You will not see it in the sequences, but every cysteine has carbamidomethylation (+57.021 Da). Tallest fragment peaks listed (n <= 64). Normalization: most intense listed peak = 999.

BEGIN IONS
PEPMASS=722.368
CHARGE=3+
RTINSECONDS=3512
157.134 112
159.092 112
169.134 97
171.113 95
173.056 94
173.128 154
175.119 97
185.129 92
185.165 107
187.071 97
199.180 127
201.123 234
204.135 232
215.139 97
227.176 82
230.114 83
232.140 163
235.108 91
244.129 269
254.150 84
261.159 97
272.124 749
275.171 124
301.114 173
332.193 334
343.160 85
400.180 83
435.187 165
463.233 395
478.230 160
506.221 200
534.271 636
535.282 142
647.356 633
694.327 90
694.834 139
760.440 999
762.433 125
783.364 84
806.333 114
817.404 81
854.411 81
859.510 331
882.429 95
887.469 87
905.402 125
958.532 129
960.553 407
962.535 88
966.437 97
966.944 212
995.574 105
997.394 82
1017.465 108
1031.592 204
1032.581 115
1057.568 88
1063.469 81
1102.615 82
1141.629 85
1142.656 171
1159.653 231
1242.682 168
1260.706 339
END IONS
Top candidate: DGVYAGGDAVTGAATVILAMGAGK 99%
PTMs: none; Formula: C93H153N25O32S; Monoisotopic mass: 2164.0834 Da; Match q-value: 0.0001; Measured neutral mass: 2164.082 Da; Order not fixed by the main ion series: D1-G2, G6-A9, G23-K24
Annotated peaks: 157.134 [internal LA-CO]; 171.113 [internal AV]; 173.056 [b2]; 173.128 [internal VT-CO]; 185.129 [internal LA]; 187.071 [internal DA]; 199.180 [internal IL-CO]; 201.123 [internal VT]; 204.135 [y2]; 227.176 [internal IL]; 230.114 [internal TGA]; 235.108 [internal YA]; 244.129 [a3]; 272.124 [b3]; 275.171 [y3]; 301.114 [internal AGGD]; 332.193 [y4]; 343.160 [internal GDAV]; 435.187 [b4]; 463.233 [y5]; 478.230 [a5]; 506.221 [b5]; 534.271 [y6]; 647.356 [y7]; 760.440 [y8]; 806.333 [b9]; 859.510 [y9]; 905.402 [b10]; 960.553 [y10]; 1031.592 [y11]; 1063.469 [b12]; 1159.653 [y13]; 1242.682 [y14-H2O]; 1260.706 [y14]

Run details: Enzyme: trypsin.